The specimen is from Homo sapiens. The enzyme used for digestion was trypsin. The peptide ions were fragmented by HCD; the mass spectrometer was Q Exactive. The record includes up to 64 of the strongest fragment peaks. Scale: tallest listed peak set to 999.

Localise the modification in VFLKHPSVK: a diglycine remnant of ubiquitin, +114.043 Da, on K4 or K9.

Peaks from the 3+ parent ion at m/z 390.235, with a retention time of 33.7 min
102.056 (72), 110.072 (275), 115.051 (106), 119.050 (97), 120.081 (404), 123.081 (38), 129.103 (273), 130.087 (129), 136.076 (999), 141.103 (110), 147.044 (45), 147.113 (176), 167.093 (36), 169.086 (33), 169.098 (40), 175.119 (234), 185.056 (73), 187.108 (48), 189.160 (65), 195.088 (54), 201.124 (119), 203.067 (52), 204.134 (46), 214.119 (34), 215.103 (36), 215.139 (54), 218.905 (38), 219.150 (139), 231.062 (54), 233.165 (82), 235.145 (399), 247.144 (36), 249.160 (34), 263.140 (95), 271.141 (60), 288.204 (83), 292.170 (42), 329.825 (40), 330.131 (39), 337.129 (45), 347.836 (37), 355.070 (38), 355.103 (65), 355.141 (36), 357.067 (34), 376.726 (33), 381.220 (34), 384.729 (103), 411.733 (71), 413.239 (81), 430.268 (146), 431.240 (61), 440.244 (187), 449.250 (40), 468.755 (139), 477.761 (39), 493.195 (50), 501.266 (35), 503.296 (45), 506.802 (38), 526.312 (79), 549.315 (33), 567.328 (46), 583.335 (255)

Putting the modification on K4 matches y(1)+ at 147.113, y(4)+ at 430.268 and y(5)+ at 567.328; putting it on K9 does not. Localized to K4: VFLK[+114.0429]HPSVK.

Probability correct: 95%
Fragment matches:
110.07,Imm-H
120.08,Imm-F
129.10,y(1)-H2O+
130.09,y(1)-NH3+
147.11,y(1)+
219.15,a(2)+
247.14,b(2)+
413.24,y(4)-NH3+
430.27,y(4)+
503.30,int. FLK[+114.0429]
526.31,y(8)-H2O++
549.32,y(5)-H2O+
567.33,y(5)+